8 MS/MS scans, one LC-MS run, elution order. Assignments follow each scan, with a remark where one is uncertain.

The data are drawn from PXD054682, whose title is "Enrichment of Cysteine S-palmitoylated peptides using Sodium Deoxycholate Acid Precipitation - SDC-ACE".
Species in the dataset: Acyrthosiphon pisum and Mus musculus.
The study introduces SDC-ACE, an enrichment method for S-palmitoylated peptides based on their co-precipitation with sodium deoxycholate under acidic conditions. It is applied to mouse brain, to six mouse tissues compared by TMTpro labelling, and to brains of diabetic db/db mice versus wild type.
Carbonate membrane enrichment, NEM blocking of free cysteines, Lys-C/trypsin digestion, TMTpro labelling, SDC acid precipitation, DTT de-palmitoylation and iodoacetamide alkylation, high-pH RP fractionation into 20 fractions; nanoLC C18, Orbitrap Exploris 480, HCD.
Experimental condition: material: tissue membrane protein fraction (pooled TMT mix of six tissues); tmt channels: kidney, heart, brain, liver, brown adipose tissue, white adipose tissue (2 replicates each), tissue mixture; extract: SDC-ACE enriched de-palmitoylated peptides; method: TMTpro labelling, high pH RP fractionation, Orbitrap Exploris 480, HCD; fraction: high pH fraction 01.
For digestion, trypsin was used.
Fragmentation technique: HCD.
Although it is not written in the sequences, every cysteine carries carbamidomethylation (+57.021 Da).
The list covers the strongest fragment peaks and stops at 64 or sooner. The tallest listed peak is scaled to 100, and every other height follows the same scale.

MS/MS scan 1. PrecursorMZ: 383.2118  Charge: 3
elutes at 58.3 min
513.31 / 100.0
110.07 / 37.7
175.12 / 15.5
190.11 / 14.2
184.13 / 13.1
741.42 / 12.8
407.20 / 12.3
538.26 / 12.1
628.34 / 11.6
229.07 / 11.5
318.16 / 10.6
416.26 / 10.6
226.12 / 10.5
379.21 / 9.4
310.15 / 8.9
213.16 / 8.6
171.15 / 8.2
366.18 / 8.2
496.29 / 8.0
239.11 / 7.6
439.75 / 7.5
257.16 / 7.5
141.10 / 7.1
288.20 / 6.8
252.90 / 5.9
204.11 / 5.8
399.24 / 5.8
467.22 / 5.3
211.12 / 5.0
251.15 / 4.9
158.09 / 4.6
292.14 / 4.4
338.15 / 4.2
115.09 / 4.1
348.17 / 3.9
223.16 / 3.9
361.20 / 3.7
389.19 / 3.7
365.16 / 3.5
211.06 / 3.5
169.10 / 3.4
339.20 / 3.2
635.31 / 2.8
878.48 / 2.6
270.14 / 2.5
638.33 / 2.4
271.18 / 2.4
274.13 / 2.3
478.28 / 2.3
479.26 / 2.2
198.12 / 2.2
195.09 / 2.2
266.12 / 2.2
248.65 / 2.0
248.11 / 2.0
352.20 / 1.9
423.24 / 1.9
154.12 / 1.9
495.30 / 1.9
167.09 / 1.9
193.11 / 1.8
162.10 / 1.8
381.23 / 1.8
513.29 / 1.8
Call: PATHLDPQLR (99%)
Modified residues: none
Precursor mass error: -0.9 ppm
Peaks accounted for: immonium H 110.07; a2 141.10; y1-NH3 158.09; b2 169.10; y1 175.12; internal PQ-CO 198.12; b4++ 204.11; internal TH-CO 211.12; internal HL-CO 223.16; internal PQ 226.12; internal TH 239.11; y4-NH3++ 248.65; internal HL 251.15; y4++ 257.16; b3 270.14; y2-NH3 271.18; y2 288.20; internal ATH-H2O 292.14; internal ATH 310.15; b6++ 318.16; internal PQL 339.20; internal THL 352.20; internal HLD 366.18; a4 379.21; b4-H2O 389.19; y3-NH3 399.24; b4 407.20; y3 416.26; internal ATHL 423.24; y7++ 439.75; internal THLD 467.22; y4-H2O 495.30; y4-NH3 496.29; y4 513.31; y5 628.34; b6 635.31; y6 741.42; y7 878.48

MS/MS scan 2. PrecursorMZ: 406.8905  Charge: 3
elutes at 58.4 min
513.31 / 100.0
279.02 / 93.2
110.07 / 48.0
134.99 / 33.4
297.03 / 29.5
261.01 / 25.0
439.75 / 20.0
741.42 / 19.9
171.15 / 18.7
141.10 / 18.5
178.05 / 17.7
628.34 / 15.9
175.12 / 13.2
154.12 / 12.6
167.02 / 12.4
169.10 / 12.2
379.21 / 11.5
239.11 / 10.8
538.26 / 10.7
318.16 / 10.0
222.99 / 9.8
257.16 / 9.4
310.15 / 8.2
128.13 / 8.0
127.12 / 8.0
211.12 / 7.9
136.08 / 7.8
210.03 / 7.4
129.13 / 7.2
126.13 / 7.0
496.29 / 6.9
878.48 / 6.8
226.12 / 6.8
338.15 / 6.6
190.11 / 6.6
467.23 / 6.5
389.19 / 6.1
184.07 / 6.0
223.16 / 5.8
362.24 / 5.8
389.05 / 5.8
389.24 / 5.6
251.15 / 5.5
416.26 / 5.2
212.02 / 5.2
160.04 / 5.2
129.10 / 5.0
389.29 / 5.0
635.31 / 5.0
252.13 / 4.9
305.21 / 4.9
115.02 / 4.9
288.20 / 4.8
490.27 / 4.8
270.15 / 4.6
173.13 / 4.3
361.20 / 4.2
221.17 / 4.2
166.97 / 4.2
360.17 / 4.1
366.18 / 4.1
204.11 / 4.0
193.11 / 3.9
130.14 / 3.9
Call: APATHLDPQLR (99%)
Modified residues: none
Precursor mass error: -1.6 ppm
Peaks accounted for: immonium H 110.07; a2 141.10; b2 169.10; y1 175.12; internal PAT-H2O 252.13; y4++ 257.16; internal PAT 270.15; y2 288.20; internal ATH 310.15; internal HLD 366.18; y3 416.26; y7++ 439.75; internal THLD 467.23; y8++ 490.27; y4-NH3 496.29; y4 513.31; y5 628.34; internal PATHLD 635.31; y6 741.42; y7 878.48

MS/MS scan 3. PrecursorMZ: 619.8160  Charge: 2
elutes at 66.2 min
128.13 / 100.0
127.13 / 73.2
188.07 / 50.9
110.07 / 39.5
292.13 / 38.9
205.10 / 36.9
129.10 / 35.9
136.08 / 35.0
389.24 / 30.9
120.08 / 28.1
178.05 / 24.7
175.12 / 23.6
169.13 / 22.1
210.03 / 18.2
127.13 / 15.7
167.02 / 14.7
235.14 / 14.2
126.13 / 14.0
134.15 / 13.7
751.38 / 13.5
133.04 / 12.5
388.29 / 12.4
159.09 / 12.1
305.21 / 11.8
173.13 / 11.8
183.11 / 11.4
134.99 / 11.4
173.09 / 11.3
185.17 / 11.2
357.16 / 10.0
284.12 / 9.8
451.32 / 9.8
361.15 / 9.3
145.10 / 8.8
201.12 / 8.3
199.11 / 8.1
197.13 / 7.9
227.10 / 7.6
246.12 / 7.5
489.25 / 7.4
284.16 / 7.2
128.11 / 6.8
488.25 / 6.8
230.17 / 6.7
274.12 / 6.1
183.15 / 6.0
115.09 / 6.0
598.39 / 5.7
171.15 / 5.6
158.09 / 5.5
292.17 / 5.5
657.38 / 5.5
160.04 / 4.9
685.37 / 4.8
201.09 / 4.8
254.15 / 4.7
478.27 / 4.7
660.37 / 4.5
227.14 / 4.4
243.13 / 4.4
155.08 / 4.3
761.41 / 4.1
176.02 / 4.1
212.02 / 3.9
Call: VYKSLCPVSW (75%)
Peaks accounted for: immonium C(cam) 133.04; immonium Y 136.08; immonium W 159.09; y1 205.10; a2 235.14; y2-H2O 274.12; y2 292.13; b4 478.27; y4 488.25; b6 751.38

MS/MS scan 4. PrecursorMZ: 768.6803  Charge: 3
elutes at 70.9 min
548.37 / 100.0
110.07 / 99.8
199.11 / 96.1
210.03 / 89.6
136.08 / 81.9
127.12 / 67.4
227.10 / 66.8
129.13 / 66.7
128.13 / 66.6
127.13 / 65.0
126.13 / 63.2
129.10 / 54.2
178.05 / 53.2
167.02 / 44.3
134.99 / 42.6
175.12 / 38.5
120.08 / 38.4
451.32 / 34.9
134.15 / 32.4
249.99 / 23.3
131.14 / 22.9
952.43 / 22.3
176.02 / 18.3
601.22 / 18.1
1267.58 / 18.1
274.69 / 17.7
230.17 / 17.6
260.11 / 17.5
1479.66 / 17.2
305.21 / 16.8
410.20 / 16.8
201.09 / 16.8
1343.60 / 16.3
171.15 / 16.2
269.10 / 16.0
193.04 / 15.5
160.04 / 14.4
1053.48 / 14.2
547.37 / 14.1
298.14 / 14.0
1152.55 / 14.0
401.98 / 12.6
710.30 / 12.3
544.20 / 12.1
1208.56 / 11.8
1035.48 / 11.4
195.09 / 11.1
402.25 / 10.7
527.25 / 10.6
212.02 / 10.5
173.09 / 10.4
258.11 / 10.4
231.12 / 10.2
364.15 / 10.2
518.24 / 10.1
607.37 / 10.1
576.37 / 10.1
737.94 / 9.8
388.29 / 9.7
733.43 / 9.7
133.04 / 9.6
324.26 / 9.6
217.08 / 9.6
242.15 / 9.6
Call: PEAGMAEYLFDKHTLGHGDES (90%)
Modified residues: none
Precursor mass error: +1.1 ppm
Peaks accounted for: immonium H 110.07; immonium F 120.08; immonium Y 136.08; a2 199.11; y2-H2O 217.08; b2 227.10; internal EAG 258.11; internal AGM 260.11; b3 298.14; internal AEY 364.15; y5 544.20; y6 601.22; b19++ 1035.48

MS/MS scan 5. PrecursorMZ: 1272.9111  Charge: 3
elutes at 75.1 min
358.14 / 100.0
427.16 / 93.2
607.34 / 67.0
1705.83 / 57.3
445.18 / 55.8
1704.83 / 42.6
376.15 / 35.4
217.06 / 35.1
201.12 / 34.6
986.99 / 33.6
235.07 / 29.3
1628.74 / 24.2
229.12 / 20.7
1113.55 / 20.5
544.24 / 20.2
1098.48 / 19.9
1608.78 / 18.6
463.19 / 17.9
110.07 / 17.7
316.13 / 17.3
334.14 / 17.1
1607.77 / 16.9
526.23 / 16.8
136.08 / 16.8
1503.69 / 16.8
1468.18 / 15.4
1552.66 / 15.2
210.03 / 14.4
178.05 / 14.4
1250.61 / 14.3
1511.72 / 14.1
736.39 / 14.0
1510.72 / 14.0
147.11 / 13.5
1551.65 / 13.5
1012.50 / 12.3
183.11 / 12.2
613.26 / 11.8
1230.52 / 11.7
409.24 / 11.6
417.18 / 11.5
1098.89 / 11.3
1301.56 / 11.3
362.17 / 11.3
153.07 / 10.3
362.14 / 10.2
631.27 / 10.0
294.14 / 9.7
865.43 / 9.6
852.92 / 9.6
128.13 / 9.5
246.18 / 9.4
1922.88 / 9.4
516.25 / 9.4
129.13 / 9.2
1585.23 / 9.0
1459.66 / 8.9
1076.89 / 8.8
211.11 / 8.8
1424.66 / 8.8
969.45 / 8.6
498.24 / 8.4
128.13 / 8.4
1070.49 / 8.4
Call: EVM[+15.9949]SVSYASTNLEW[+31.9898]LHGCPPPYHTFEEPTYVK (35%)
Peaks accounted for: immonium H 110.07; immonium Y 136.08; y1 147.11; a2 201.12; b2-H2O 211.11; internal M[+15.9949]S-H2O 217.06; b2 229.12; internal M[+15.9949]S 235.07; y2 246.18; internal VM[+15.9949]S-H2O 316.13; internal VM[+15.9949]S 334.14; b3-H2O 358.14; internal PTY 362.17; b3 376.15; y3 409.24; b4-H2O 445.18; b4 463.19; y8-NH3++ 498.24; b5-H2O 544.24; y5 607.34; b6-H2O 631.27; y6 736.39; y14++ 852.92; y7 865.43; y8 1012.50; y9 1113.55; y10 1250.61; y12 1510.72; y12 iso1 1511.72; y13 1607.77; y13 iso1 1608.78; y14 1704.83; y14 iso1 1705.83

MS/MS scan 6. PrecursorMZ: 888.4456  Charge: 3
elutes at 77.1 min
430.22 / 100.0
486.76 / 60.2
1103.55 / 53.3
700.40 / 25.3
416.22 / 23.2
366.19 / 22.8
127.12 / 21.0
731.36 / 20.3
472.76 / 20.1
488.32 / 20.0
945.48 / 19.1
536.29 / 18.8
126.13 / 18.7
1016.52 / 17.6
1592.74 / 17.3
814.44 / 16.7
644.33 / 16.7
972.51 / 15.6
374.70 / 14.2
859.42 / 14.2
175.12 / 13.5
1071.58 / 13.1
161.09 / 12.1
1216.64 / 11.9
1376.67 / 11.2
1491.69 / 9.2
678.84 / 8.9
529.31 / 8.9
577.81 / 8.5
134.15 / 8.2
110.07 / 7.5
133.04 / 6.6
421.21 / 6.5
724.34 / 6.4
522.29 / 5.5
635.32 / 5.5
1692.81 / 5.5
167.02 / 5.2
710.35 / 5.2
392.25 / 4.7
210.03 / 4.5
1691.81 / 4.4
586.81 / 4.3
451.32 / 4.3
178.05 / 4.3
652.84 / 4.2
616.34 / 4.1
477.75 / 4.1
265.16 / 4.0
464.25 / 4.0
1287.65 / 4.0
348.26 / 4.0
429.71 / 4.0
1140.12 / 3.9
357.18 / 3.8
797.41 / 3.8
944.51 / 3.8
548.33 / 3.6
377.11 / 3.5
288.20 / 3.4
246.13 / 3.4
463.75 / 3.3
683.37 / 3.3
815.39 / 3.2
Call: no peptide assigned

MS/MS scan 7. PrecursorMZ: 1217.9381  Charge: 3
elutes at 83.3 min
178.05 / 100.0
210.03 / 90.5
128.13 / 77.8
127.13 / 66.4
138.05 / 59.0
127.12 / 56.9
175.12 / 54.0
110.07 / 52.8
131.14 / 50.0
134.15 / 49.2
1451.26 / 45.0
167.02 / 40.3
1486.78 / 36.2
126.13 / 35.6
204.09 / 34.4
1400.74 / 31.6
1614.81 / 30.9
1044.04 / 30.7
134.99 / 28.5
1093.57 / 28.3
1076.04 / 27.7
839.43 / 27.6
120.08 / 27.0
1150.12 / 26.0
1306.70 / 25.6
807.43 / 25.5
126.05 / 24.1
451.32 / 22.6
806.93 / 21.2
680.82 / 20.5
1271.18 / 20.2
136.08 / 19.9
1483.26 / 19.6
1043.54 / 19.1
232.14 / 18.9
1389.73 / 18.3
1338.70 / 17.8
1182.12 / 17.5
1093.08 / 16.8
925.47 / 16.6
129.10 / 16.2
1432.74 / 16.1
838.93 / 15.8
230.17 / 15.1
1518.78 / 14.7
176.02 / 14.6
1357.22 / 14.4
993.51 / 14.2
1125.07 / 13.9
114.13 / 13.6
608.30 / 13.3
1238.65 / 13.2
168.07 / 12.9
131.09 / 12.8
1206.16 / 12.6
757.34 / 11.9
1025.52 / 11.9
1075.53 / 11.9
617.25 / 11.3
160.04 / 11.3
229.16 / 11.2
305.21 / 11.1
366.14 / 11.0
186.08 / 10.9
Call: ATNGSGQATSTAELLVTAETAPPN[+0.9840]FSQRLQSM[+15.9949]TVR (35%); ATNGSGQATSTAELLVTAETAPPNFSQ[+0.9840]RLQSM[+15.9949]TVR (20%); ATNGSGQATSTAELLVTAETAPPNFSQRLQ[+0.9840]SM[+15.9949]TVR (20%)
The doubt is over which residue is modified.
Peaks accounted for (top candidate): immonium F 120.08; y1 175.12; y14-CH4SO++ 807.43; y14++ 839.43; y16++ 925.47; y18-CH4SO++ 993.51; y18++ 1025.52; y19-CH4SO++ 1044.04; y19++ 1076.04; y21-CH4SO++ 1150.12; y21++ 1182.12; y22++ 1238.65; y24-CH4SO++ 1306.70; y24++ 1338.70; y26-CH4SO++ 1400.74; y26++ 1432.74; y27-CH4SO++ 1451.26; y27++ 1483.26; y28-CH4SO++ 1486.78; y28++ 1518.78

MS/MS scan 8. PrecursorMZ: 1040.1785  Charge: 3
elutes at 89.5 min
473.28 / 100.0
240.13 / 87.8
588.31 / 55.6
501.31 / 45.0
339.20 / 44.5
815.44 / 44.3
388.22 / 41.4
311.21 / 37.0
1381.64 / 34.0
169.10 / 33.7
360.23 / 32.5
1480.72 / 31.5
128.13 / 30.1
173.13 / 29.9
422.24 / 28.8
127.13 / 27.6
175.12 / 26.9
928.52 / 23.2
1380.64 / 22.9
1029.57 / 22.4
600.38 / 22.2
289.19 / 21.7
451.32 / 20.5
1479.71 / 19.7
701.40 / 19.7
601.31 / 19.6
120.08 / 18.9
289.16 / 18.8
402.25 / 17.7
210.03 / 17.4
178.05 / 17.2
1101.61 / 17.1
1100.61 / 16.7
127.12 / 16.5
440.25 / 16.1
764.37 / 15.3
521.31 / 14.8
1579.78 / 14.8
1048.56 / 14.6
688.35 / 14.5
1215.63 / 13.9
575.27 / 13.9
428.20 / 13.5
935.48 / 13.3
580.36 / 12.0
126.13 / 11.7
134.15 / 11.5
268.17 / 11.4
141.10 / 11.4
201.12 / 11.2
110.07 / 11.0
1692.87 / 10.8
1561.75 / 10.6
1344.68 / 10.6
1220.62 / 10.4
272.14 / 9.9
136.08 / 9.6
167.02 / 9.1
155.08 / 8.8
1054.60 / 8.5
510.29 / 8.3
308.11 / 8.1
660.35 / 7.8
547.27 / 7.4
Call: TVPAAVPGICFLSGGMSEEDATLNLN[+0.9840]AINR (90%)
Modified residues: deamidation on N26
Precursor mass error: +0.8 ppm
Peaks accounted for: immonium F 120.08; a2 173.13; y1 175.12; b2 201.12; internal PAA 240.13; internal VPA 268.17; y2-NH3 272.14; y2 289.16; internal VPAA 339.20; y3 402.25; b5-H2O 422.24; internal PGIC 428.20; b5 440.25; y4 473.28; b6-H2O 521.31; internal PGICF 575.27; y5 588.31; internal PGICFL 688.35; y6 701.40; y7 815.44; y8 928.52; y9 1029.57; y10 1100.61; y10 iso1 1101.61; y11 1215.63; y12 1344.68